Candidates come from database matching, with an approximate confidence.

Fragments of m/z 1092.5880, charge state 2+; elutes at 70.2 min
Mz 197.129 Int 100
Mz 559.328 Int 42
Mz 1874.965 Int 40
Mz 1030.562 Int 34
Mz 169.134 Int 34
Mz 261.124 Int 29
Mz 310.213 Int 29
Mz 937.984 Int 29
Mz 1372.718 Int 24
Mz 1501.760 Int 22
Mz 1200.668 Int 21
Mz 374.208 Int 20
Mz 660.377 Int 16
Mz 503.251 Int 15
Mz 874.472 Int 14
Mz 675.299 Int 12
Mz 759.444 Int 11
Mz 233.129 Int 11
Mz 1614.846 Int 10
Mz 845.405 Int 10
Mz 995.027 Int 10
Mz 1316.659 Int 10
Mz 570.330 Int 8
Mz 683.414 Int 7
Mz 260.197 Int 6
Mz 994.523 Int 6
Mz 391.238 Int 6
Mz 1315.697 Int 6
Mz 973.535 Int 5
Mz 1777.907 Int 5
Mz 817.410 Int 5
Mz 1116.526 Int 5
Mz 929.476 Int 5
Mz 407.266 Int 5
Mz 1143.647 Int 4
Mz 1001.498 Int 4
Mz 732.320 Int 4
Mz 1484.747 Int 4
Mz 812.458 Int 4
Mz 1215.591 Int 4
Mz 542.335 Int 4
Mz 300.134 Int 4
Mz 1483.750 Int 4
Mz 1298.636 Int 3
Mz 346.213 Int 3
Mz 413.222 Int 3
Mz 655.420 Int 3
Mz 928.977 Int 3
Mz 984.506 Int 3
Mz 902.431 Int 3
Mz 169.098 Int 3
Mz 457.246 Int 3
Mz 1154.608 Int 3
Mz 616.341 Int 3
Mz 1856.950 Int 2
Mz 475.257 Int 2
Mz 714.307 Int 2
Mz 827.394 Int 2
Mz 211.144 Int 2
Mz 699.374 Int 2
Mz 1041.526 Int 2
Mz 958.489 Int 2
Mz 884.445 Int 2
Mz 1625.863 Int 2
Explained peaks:
- b2, 197.13
- y5, 559.33
- y18, 1874.97
- y10, 1030.56
- a2, 169.13
- PY internal, 261.12
- b3, 310.21
- y18^2, 937.98
- y14, 1372.72
- y15, 1501.76
- y12, 1200.67
- y3-NH3, 374.21
- y6, 660.38
- PYIE internal, 503.25
- y8, 874.47
- PYIEGD internal, 675.30
- y7, 759.44
- PY-CO internal, 233.13
- y16, 1614.85
- y19^2 iso1, 995.03
- b5, 570.33
- b6, 683.41
- y2, 260.20
- y19^2, 994.52
- y3, 391.24
- y13, 1315.70
- y9, 973.54
- y17, 1777.91
- y18-NH3^2, 929.48
- b4, 407.27
- y11, 1143.65
- y15-H2O iso1, 1484.75
- b7, 812.46
- a5, 542.34
- PAM internal, 300.13
- y15-H2O, 1483.75
- PAML internal, 413.22
- a6, 655.42
- y18-H2O^2, 928.98
- b9, 984.51
- PA internal, 169.10
- b11, 1154.61
- y18-H2O, 1856.95
- IP internal, 211.14
- b10, 1041.53
Peptide candidates:
* PVIPYIEGDGIGVDVTPAMLK (0.99)
PTMs: none; Elemental formula: C100H162N22O30S; Monoisotopic mass: 2183.1548 Da; Share of listed intensity explained: 90%; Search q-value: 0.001; Source protein: Isocitrate dehydrogenase [NADP] (GPY51_01380, A0A6L9JME1); Position in protein: 28-48; Species: Photorhabdus laumondii; Specificity: one end was not made by the enzyme; Residues the ladder does not order: P1-V2, P17-A18, L20-K21

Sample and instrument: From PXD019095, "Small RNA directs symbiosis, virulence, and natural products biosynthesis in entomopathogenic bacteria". The sample analysed here came from Photorhabdus laumondii. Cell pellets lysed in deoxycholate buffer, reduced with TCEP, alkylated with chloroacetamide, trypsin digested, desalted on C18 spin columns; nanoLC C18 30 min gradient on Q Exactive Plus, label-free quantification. The protease used was trypsin.